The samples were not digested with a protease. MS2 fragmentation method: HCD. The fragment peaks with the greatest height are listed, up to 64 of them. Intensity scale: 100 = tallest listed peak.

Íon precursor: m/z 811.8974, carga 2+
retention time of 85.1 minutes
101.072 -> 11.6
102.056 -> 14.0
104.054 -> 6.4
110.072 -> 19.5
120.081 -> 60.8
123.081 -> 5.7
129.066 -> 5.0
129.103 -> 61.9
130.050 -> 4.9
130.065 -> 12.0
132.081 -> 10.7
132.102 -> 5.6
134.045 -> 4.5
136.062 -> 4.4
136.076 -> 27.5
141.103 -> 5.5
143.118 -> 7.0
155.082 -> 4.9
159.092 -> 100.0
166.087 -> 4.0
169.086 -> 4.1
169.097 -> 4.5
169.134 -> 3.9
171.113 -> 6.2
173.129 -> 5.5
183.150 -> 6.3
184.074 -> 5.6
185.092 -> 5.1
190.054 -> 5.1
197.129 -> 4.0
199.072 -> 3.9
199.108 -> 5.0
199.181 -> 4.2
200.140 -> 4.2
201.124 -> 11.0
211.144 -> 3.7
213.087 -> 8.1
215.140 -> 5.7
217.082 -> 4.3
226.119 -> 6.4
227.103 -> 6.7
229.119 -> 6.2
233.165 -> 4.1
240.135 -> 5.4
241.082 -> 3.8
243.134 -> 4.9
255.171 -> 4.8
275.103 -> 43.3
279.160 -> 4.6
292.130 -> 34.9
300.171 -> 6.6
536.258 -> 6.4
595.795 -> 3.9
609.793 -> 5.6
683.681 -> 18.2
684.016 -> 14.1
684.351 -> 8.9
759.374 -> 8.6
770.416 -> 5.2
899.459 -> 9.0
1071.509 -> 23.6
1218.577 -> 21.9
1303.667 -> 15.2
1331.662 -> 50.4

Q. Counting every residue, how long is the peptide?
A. 14 residues long.

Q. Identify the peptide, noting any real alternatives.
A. GLNDRTIEGDFLWS
Confidence: confident

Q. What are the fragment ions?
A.
y2+	292.130
b2+	171.113
b7+	770.416
b8+	899.459
b10+	1071.509
b10++	536.258
b11+	1218.577
b11++	609.793
b12+	1331.662
b13++	759.374
a2+	143.118
a12+	1303.667
internal TI-H2O	197.129
internal TI	215.140
internal IE	243.134
internal LW	300.171
imm(E)	102.056
imm(F)	120.081
imm(W)	159.092

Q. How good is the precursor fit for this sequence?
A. theoretical_mz=811.8941; error=+4.1 ppm.

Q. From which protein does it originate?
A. Brevican core protein (Bcan, Q61361), residues 722 to 735.

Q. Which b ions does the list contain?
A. b2, b7, b8, b10, b11, b12 and b13.